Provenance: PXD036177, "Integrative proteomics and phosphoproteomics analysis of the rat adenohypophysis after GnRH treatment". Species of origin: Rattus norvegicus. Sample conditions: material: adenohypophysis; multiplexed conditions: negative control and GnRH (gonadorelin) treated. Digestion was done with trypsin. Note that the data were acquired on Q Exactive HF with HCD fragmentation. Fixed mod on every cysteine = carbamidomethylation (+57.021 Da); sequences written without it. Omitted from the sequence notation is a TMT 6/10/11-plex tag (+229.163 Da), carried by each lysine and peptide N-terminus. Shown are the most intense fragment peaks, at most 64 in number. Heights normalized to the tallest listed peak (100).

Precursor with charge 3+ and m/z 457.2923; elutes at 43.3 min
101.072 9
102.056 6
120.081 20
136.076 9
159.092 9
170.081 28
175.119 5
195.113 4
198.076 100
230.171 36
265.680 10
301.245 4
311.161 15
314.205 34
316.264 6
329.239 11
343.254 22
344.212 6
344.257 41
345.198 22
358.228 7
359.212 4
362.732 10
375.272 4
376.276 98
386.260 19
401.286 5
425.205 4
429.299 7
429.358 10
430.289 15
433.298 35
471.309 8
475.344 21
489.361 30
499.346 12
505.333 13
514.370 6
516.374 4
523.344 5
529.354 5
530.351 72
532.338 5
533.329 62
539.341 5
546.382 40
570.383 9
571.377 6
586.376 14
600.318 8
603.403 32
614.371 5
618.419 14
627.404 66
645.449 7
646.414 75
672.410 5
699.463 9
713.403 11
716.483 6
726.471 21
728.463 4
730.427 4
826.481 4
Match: VGFLPPPGK (confident)
Calculated monoisotopic mass: 1368.8535 Da
Share of listed intensity explained: 48%
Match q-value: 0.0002
Observed mass: 1368.855 Da
Residues whose order the peaks leave open: none
Labelled peaks:
101.072 9 ?
102.056 6 ?
120.081 20 imm. F
136.076 9 ?
159.092 9 ?
170.081 28 ?
175.119 5 ?
195.113 4 internal-PP
198.076 100 ?
230.171 36 whole tag
265.680 10 y_3++
301.245 4 a_1
311.161 15 ?
314.205 34 y_4++
316.264 6 ?
329.239 11 b_1
343.254 22 ?
344.212 6 ?
344.257 41 ?
345.198 22 ?
358.228 7 ?
359.212 4 ?
362.732 10 y_5++
375.272 4 ?
376.276 98 y_1
386.260 19 b_2
401.286 5 ?
425.205 4 ?
429.299 7 ?
429.358 10 ?
430.289 15 ?
433.298 35 y_2
471.309 8 ?
475.344 21 ?
489.361 30 ?
499.346 12 ?
505.333 13 a_3
514.370 6 ?
516.374 4 ?
523.344 5 ?
529.354 5 ?
530.351 72 y_3
532.338 5 ?
533.329 62 b_3
539.341 5 ?
546.382 40 ?
570.383 9 ?
571.377 6 ?
586.376 14 ?
600.318 8 ?
603.403 32 ?
614.371 5 ?
618.419 14 a_4
627.404 66 y_4
645.449 7 ?
646.414 75 b_4
672.410 5 ?
699.463 9 ?
713.403 11 ?
716.483 6 ?
726.471 21 ?
728.463 4 ?
730.427 4 ?
826.481 4 ?